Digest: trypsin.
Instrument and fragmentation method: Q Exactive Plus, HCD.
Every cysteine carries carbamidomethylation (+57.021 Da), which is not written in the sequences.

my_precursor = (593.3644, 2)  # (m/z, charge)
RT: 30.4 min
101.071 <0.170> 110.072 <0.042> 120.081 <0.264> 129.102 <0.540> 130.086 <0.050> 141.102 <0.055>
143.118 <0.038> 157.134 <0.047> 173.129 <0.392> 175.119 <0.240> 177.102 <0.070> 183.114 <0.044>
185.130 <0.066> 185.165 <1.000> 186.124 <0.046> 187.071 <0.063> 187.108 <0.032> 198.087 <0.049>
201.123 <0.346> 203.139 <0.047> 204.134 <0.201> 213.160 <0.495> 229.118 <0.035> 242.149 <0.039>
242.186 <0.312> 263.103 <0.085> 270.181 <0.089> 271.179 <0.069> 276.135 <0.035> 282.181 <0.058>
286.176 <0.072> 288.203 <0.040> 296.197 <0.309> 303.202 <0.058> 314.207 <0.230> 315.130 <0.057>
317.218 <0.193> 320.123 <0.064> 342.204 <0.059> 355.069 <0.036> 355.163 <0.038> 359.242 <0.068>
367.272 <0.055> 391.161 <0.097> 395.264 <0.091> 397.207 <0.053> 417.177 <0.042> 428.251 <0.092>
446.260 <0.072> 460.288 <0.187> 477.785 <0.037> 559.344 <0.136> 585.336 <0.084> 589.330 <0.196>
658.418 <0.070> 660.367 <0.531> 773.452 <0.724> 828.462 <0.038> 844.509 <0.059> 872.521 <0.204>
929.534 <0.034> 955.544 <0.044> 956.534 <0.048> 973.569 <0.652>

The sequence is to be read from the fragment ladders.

With m/z 593.3644 and charge 2+, the precursor has a neutral mass of 1184.714 Da.

From the C-terminus, the y series, with water plus one proton (19.018) as its origin:
y1 175.119: +156.101 = R
y2 288.203: +113.084 = L/I
y3 359.242: +71.039 = A
y4 460.288: +101.046 = T
y5 589.330: +129.042 = E
y6 660.367: +71.037 = A
y7 773.452: +113.085 = L/I
y8 872.521: +99.069 = V
y9 973.569: +101.048 = T
Spacing between the final y ion and MH+: 212.15 = maybe L/I + V; order not shown

b series, read from the N-terminus, beginning at a proton (1.007):
b2 213.160: +212.153 = maybe L/I + V; order not shown
b3 314.207: +101.047 = T

What the steps support is [gap 212.153]TVLAETALR; they leave the rest open. Leu and Ile weigh the same, so both are written L.

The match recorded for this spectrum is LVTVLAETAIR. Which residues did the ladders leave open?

Gap 212.153 -> LV (212.152)
Total: 1184.713 Da calculated, 1184.714 Da from the precursor.

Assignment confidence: 99%
Fragment annotation: 175.119 y1, 288.203 y2, 359.242 y3, 460.288 y4, 589.330 y5, 660.367 y6, 773.452 y7, 872.521 y8, 973.569 y9, 213.160 b2, 314.207 b3, 271.179 y2-NH3, 428.251 y8-NH3++, 956.534 y9-NH3, 296.197 b3-H2O, 395.264 b4-H2O, 185.165 a2, 157.134 internal LA-CO, 173.129 internal VT-CO, 183.114 internal VT-H2O, 185.130 internal LA, 201.123 internal VT, 286.176 internal TAI